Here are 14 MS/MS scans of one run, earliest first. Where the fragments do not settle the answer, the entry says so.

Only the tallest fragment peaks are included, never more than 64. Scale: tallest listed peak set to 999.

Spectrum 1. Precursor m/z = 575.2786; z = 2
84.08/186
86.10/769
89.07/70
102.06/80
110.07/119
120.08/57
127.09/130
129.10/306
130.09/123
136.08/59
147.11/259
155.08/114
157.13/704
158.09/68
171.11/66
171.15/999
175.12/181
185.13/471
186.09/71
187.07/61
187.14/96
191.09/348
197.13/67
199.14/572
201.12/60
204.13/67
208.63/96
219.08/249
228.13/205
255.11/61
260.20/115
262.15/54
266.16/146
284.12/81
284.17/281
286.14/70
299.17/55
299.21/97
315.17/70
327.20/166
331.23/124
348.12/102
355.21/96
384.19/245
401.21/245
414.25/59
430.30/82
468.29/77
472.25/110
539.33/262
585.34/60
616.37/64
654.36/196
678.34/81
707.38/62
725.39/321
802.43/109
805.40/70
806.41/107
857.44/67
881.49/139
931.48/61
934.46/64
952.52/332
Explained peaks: y1 +K at 147.11, y2 +L at 260.20, y3 +A at 331.23, y4 +V at 430.30, y6 +AD at 616.37, y8 +GE at 802.43, y9 +E at 931.48, b2 +M[+15.9949]A at 219.08, b3 +E at 348.12, y1-H2O at 129.10, y1-NH3 at 130.09, b2-CH4SO at 155.08, b3-CH4SO at 284.12, a2 at 191.09, internal ADV at 286.14, K-NH3 immonium at 84.08, L/I immonium at 86.10, E immonium at 102.06
Assignment: M[+15.9949]AEGEADVALK (almost certain)
Chemical formula: C47H80N12O19S; Error: +3.7 ppm

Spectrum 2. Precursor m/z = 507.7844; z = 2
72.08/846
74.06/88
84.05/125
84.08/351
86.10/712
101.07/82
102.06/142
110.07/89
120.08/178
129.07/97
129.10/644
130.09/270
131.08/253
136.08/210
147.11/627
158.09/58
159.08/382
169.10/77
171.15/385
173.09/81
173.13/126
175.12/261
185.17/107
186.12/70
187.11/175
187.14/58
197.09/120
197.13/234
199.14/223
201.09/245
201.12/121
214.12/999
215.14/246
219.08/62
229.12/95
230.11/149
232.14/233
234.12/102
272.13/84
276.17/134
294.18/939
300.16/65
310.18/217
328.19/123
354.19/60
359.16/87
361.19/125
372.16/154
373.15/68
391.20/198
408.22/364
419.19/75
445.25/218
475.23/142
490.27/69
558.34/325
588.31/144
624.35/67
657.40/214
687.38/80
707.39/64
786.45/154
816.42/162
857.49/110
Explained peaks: y1 +R at 175.12, y2 +G at 232.14, y5 +AGD at 475.23, y6 +L at 588.31, y7 +V at 687.38, y8 +E at 816.42, b2 +VV at 199.14, b3 +E at 328.19, y1-NH3 at 158.09, b3-H2O at 310.18, a2 at 171.15, V immonium at 72.08, E-H2O immonium at 84.05, L/I immonium at 86.10, E immonium at 102.06
Assignment: VVEVLAGDGR (almost certain)
Chemical formula: C43H75N13O15; Error: +3.6 ppm

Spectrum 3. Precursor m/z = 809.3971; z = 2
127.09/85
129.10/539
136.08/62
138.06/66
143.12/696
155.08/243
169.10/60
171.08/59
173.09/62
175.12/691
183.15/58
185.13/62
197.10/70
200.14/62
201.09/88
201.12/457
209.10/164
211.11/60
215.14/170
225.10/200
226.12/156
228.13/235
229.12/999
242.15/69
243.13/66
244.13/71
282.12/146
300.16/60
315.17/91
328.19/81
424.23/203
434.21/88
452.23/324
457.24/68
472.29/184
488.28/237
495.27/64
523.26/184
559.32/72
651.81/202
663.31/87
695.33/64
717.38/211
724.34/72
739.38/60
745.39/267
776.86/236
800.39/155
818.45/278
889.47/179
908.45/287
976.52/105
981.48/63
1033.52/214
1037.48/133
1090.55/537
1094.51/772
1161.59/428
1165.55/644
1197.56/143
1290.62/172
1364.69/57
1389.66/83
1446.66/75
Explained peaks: y1 +R at 175.12, y4 +PLS at 472.29, y5 +S at 559.32, y7 +GT at 717.38, y8 +T at 818.45, y9 +A at 889.47, y10 +S at 976.52, y11 +G at 1033.52, y12 +G at 1090.55, y13 +A at 1161.59, y14 +E at 1290.62, b2 +VE at 229.12, b3 +V at 328.19, b4 +E at 457.24, b9 at 800.39, b2-H2O at 211.11, a2 at 201.12
Assignment: VEVEAGGSATGTSPLSR (almost certain)
Chemical formula: C66H112N20O27; Error: -12.9 ppm

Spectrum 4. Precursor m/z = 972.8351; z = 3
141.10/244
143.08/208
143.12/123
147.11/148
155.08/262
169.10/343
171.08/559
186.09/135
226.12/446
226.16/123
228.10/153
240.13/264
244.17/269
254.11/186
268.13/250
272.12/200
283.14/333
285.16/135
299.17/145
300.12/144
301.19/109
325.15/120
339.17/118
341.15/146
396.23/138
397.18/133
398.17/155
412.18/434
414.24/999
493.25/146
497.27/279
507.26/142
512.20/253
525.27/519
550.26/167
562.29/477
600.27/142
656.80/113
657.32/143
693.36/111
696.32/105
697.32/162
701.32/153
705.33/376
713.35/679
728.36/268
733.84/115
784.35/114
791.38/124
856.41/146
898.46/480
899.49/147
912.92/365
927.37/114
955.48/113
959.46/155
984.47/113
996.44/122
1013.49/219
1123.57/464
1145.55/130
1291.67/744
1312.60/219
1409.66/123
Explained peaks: y1 +K at 147.11, y6 at 728.36, y7 +Q at 856.41, y8 +V at 955.48, y10 +PA at 1123.57, y10^2 at 562.29, y12 +PA at 1291.67, b2 +[-17.0265]-QK at 240.13, b4 +GD at 412.18, b5 +I at 525.27, b7 +PA at 693.36, b5-H2O at 507.26, a5 at 497.27, internal AVQ at 299.17, internal PAVQ at 396.23, internal KGDI at 414.24
Assignment: [-17.0265]-QKGDIPASTTAGDTLSVPAPAVQHEESVK (highly likely)
Chemical formula: C125H202N34O46; Error: +11.0 ppm

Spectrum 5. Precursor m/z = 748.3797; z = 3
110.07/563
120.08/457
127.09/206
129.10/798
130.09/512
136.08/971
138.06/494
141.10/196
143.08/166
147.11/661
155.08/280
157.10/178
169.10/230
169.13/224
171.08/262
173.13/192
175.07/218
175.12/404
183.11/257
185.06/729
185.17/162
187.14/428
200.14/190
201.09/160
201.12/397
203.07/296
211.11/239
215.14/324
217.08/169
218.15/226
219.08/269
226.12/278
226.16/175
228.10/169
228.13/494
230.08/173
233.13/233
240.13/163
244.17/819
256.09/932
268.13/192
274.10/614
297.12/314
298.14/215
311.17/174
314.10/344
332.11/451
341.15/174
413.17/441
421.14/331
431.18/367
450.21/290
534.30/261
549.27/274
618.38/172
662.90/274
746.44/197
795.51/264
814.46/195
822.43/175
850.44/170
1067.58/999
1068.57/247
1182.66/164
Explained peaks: y1 +K at 147.11, y2 +A at 218.15, y6 at 618.38, y7 +Q at 746.44, y10 +PSH at 1067.58, y10^2 at 534.30, b2 +DS at 203.07, b3 +A at 274.10, b4 +M[+15.9949] at 421.14, y1-H2O at 129.10, y1-NH3 at 130.09, y2-H2O at 200.14, y2-NH3 at 201.12, b2-H2O at 185.06, b3-H2O at 256.09, a2 at 175.07, internal DDT-H2O at 314.10, internal DDT at 332.11, internal DDTV at 431.18, internal PSHQ at 450.21, internal PSHQV at 549.27, H immonium at 110.07
Assignment: DSAM[+15.9949]IDDTVVIPSHQVSTLAK (highly likely)
Chemical formula: C95H159N25O35S; Error: +1.0 ppm

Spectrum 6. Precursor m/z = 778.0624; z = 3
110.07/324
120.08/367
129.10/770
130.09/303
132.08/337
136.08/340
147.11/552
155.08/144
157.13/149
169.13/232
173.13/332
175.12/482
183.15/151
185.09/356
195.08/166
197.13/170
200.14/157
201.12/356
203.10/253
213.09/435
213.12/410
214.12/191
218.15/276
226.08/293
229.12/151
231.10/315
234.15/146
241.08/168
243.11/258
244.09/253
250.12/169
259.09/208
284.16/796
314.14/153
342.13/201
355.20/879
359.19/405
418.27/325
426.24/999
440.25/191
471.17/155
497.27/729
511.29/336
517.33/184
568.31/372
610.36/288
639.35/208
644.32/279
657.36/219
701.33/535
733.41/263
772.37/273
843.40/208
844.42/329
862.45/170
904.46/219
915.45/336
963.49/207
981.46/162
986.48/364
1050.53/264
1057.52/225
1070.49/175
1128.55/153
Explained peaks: y1 +K at 147.11, y2 +A at 218.15, y4 +SL at 418.27, y5 +V at 517.33, y7 +TD at 733.41, y8 +E at 862.45, y9 +T at 963.49, y10 +S at 1050.53, b2 +ET at 231.10, b10 at 1070.49, y1-H2O at 129.10, y1-NH3 at 130.09, y2-H2O at 200.14, y2-NH3 at 201.12, b2-H2O at 213.09, b3-H2O at 342.13, b4-H2O at 471.17, b9-H2O at 981.46, a2 at 203.10, internal PVKD at 440.25, internal PVKDA at 511.29, internal PVKDAV at 610.36
Assignment: ETEEAPVKDAVLSTETDVSLAK (highly likely)
Chemical formula: C99H166N24O40; Error: -1.7 ppm

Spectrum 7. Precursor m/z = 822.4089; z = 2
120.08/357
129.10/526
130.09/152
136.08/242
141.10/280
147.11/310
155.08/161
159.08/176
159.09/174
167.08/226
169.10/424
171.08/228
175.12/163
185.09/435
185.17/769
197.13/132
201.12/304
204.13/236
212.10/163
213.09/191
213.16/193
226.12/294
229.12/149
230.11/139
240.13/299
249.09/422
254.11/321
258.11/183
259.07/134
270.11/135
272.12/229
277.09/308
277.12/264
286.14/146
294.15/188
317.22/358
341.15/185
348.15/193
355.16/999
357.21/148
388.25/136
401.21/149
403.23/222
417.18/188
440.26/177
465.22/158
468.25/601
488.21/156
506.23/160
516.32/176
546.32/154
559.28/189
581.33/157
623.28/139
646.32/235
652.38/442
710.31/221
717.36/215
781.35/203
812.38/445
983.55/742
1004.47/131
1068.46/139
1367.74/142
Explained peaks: y1 +K at 147.11, y4 +ANA at 403.23, y5 +I at 516.32, y9 at 983.55, b2 +M[+15.9949]E at 277.09, y1-H2O at 129.10, y1-NH3 at 130.09, y2-NH3 at 201.12, b2-CH4SO at 213.09, b2-H2O at 259.07, a2 at 249.09
Assignment: M[+15.9949]EPSSLPQEIIANAK (highly likely)
Chemical formula: C70H118N18O25S; Error: -12.4 ppm

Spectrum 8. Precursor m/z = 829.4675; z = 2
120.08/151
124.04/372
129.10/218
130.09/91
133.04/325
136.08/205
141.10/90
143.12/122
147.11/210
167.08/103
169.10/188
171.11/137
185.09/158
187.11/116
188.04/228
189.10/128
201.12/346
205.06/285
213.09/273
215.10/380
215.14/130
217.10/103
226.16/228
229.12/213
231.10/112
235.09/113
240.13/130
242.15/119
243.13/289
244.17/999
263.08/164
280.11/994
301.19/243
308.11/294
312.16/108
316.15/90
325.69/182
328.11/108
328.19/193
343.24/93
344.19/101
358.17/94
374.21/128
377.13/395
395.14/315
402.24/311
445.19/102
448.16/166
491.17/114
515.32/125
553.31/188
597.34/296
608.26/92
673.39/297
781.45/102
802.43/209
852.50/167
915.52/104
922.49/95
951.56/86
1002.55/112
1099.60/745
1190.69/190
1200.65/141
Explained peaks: y5 at 597.34, y7 +AL at 781.45, y8 +A at 852.50, y9 +V at 951.56, y12 +PAA at 1190.69, b2 +GL at 171.11, a2 at 143.12
Assignment: GLEPAPAAVAALPPEVR (highly likely)
Chemical formula: C75H124N20O22; Error: +0.3 ppm
Likely co-fragmented peptide: VDIETPSLEGTLTGPK (2+), giving y1 at 147.11, b2 at 215.10, y2 at 244.17, y3 at 301.19, b3 at 328.19, y4 at 402.24, y5 at 515.32, y7 at 673.39, y8 at 802.43, y9 at 915.52, y10 at 1002.55, y11 at 1099.60, y12 at 1200.65

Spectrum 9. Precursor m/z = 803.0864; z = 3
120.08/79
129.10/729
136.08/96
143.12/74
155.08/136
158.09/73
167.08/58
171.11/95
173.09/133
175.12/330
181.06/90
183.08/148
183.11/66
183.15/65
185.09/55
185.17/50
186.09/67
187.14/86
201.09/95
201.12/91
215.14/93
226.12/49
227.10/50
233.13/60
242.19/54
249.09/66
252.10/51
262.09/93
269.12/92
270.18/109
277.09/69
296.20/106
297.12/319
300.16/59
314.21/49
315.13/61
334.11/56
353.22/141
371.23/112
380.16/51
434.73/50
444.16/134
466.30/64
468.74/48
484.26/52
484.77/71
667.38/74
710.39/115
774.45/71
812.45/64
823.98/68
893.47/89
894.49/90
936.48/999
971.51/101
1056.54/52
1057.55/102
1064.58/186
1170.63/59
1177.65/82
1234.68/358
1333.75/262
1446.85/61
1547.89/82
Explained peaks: y1 +R at 175.12, y6 at 710.39, y8 +PE at 936.48, y8^2 at 468.74, y9 +K at 1064.58, y10 +L at 1177.65, y11 +G at 1234.68, y12 +V at 1333.75, y12^2 at 667.38, y14 +TI at 1547.89, y14^2 at 774.45, y15^2 +V at 823.98, b2 +EA at 201.09, b3 +N at 315.13, y1-NH3 at 158.09, b2-H2O at 183.08, b3-H2O at 297.12, b4-H2O at 444.16, a2 at 173.09, internal GI-CO at 143.12, internal GI at 171.11, internal VT-H2O at 183.11, internal AN at 186.09, internal TI-CO at 187.14, internal VT at 201.12, internal TI at 215.14, internal PE at 227.10, internal LK at 242.19, internal M[+15.9949]E-CO at 249.09, internal NM[+15.9949] at 262.09, internal GIV at 270.18, internal M[+15.9949]E at 277.09, internal IVT-H2O at 296.20, internal EGI at 300.16, internal IVT at 314.21, internal M[+15.9949]EG at 334.11, internal GIVT at 371.23, Y immonium at 136.08
Assignment: EANM[+15.9949]EGIVTIVGLKPETTYAVR (almost certain)
Chemical formula: C105H175N27O35S; Error: -3.8 ppm

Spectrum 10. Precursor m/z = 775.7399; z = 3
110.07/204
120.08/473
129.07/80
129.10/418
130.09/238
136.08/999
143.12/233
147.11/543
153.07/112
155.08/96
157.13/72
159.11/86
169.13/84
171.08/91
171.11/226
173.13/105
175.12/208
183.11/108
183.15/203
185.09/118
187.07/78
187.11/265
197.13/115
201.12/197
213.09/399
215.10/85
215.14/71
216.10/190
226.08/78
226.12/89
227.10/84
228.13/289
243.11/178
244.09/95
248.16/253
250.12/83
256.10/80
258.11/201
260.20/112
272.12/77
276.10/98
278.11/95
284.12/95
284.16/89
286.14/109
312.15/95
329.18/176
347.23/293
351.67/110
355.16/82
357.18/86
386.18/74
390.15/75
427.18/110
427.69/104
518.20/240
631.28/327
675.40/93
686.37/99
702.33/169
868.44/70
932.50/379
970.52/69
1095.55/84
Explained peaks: y1 +K at 147.11, y2 +T at 248.16, y3 +V at 347.23, y6 +TNI at 675.40, y9 +GAE at 932.50, y10 +Y at 1095.55, b2 +NQ at 243.11, b3 +M[+15.9949] at 390.15, b4 +Q at 518.20, b5 +I at 631.28, b6 +A at 702.33, y1-H2O at 129.10, y1-NH3 at 130.09, b2-NH3 at 226.08, internal GAE at 258.11, internal TNI at 329.18, Y immonium at 136.08
Assignment: NQM[+15.9949]QIASTLLNYGAETNIVTK (almost certain)
Chemical formula: C99H165N27O35S; Error: +12.7 ppm

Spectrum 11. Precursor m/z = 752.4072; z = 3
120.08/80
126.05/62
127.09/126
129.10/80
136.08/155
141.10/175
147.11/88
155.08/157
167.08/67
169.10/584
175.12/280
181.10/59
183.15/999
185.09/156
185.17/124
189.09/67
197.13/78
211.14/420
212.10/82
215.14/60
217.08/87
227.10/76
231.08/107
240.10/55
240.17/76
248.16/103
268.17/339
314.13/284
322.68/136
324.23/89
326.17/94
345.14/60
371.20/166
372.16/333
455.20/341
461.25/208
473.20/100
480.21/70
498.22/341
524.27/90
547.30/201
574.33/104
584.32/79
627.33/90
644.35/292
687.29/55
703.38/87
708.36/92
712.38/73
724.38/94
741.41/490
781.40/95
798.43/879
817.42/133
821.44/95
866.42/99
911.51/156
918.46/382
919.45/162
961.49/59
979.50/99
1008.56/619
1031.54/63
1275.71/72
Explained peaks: y1 +R at 175.12, b2 +SP at 185.09, b6 at 644.35, b6^2 at 322.68, b7 +H at 781.40, b2-H2O at 167.08, b6-NH3 at 627.33
Assignment: SPKVMTHIPQAPVRPETPNR (about even)
Likely co-fragmented peptide: ASPSPTDPIIPAVPIGPPPAGFR (3+), giving y5 at 547.30, y7 at 741.41, y8 at 798.43, b9 at 866.42, y9 at 911.51, b10 at 979.50, y10 at 1008.56

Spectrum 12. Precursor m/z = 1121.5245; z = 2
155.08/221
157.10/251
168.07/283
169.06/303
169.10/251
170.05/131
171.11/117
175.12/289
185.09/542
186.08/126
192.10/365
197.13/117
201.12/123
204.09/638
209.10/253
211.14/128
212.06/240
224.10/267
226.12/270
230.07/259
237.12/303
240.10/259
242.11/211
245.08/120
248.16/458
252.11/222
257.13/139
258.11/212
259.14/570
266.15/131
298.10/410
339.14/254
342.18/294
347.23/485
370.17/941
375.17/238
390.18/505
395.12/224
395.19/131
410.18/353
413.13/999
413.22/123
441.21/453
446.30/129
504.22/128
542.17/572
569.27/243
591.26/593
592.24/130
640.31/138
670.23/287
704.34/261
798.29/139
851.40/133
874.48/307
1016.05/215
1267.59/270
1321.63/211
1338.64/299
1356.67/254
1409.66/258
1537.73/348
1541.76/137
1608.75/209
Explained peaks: y3 +HAY at 390.18, y4 +N at 504.22, y5 +S at 591.26, y6 +I at 704.34, y7 +F at 851.40, y11 at 1267.59, y12 +A at 1338.64, y13 +A at 1409.66, y15 +GA at 1537.73, y16 +A at 1608.75, y12-NH3 at 1321.63, a2 at 237.12
Assignment: YTPSGQAGAAASESLFISNHAY (highly likely)
Chemical formula: C99H144N26O34; Error: +0.3 ppm

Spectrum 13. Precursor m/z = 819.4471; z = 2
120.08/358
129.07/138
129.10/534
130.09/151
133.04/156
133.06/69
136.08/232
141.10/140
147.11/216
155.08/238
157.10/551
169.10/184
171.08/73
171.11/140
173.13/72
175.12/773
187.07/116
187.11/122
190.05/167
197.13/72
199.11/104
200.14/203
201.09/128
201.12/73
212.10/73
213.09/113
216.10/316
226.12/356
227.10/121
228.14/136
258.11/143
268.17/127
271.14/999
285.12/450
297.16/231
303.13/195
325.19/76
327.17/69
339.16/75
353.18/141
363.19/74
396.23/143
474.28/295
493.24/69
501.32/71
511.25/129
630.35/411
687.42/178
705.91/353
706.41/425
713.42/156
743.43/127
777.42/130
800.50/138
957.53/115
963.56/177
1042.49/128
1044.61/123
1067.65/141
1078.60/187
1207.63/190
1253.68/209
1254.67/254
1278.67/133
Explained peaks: y1 +K at 147.11, y3 +SE at 363.19, y6 +PAV at 630.35, y7 +L at 743.43, y9 +VD at 957.53, y13 at 1253.68, b2 +GV at 157.10, b3 +N at 271.14, y1-NH3 at 130.09, a2 at 129.10, internal PGA at 226.12, internal LPG at 268.17, internal PGAA at 297.16, internal NLP at 325.19, internal PGAAV at 396.23, internal PGAAVD at 511.25, y13 13C at 1254.67
Assignment: GVNLPGAAVDLPAVSEK selected as M+1 (highly likely)
Chemical formula: C72H121N19O24
Likely co-fragmented peptide: LSC[+57.0215]AEDYLSVVLNR (2+), giving y1 at 175.12, b2 at 201.12, y4 at 501.32, y6 at 687.42, y7 at 800.50, y8 at 963.56, y9 at 1078.60, y10 at 1207.63, y11 at 1278.67

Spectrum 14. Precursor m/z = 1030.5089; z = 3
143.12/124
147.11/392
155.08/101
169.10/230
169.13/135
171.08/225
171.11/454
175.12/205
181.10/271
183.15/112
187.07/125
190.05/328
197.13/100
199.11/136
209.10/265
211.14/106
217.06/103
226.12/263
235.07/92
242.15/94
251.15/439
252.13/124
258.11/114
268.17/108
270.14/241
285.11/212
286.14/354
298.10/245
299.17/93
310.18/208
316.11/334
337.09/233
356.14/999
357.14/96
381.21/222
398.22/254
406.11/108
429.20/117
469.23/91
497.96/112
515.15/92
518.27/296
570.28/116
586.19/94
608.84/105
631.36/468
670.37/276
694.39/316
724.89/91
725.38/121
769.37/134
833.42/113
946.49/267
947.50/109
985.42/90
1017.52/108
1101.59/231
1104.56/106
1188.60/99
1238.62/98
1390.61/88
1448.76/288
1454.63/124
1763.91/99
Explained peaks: y1 +R at 175.12, y11 at 1101.59, y12 +H at 1238.62, y14 +PL at 1448.76, y14^2 at 724.89, y17 +PFA at 1763.91, y19^2 +GA at 946.49, b1 +[+42.0106]-M[+15.9949] at 190.05, b2 +M[+15.9949] at 337.09, b3-H2O at 406.11
Assignment: [+42.0106]-M[+15.9949]M[+15.9949]SFSGADALLGAPFAPLHGGGSLHYALAR (highly likely)
Chemical formula: C138H209N37O40S2; Error: +4.8 ppm

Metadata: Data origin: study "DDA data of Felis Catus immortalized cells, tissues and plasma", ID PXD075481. The sample derives from Felis catus. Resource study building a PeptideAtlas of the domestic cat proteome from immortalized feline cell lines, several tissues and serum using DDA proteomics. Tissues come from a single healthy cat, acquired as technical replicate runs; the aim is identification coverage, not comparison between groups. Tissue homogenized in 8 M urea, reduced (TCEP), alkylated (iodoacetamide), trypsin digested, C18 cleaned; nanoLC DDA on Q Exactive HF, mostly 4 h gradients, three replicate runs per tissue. The sample: material: brain tissue; health: healthy. Protease used: trypsin. Spectra were recorded on Q Exactive HF using HCD fragmentation.